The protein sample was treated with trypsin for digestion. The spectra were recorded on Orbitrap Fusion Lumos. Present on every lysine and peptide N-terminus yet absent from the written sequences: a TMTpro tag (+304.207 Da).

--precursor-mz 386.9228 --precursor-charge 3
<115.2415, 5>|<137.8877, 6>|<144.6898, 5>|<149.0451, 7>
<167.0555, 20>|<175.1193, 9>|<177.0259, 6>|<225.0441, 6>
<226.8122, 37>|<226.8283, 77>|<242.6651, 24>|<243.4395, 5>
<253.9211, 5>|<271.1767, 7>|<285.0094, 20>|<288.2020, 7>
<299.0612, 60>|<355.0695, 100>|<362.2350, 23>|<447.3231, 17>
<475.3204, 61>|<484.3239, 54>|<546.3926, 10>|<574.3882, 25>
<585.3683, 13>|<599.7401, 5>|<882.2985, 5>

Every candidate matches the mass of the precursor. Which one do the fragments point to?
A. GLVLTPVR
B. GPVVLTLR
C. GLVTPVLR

Choice C (GLVTPVLR). Matched b and y ions per candidate: 5 for A, 3 for B and 8 for C.

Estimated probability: 99%
Peaks accounted for: {"y1 +R": 175.1193, "y2 +L": 288.2020, "y4 +PV": 484.3239, "y4²⁺": 242.6651, "y5 +T": 585.3683, "b1 +G": 362.2350, "b2 +L": 475.3204, "b3 +V": 574.3882, "y2-NH3": 271.1767, "a2": 447.3231, "a3": 546.3926}